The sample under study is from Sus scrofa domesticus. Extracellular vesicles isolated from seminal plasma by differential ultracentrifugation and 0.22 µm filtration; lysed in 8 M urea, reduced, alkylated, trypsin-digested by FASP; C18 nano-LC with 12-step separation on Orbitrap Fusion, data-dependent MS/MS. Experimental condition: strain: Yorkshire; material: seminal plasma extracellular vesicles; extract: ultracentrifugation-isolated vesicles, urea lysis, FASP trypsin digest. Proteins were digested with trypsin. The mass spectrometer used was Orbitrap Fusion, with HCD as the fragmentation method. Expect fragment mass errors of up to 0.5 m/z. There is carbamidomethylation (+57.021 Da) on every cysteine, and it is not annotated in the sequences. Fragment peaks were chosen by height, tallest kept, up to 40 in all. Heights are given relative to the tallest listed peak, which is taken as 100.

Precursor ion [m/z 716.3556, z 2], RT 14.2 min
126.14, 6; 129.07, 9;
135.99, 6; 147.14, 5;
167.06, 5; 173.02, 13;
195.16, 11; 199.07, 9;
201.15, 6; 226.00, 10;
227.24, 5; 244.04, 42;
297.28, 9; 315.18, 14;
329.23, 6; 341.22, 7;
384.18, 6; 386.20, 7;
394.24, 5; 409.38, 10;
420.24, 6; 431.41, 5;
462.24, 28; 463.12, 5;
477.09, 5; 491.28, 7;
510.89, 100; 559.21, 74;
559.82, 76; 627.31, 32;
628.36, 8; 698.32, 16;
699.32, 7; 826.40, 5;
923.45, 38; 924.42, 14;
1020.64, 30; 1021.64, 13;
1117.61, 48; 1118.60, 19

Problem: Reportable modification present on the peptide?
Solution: No, none.

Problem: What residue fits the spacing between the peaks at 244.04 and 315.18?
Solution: The spacing of 71.14 matches alanine (A), whose residue mass is 71.04.

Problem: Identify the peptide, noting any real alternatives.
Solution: DGAAPPPQAPGSPGGR
Confidence: 0.99

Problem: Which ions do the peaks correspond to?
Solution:
y11²⁺	510.89
y12²⁺	559.21
y12	1117.61
b3	244.04
y10	923.45
y7	627.31
y11	1020.64
y10²⁺	462.24
y12 13C	1118.60
y8	698.32
y10 13C	924.42
b4	315.18
b2	173.02
y11 13C	1021.64
b3-H2O	226.00
y7 13C	628.36
b6-H2O	491.28
y8 13C	699.32
y4	386.20
a5	384.18
b5-H2O	394.24
y9	826.40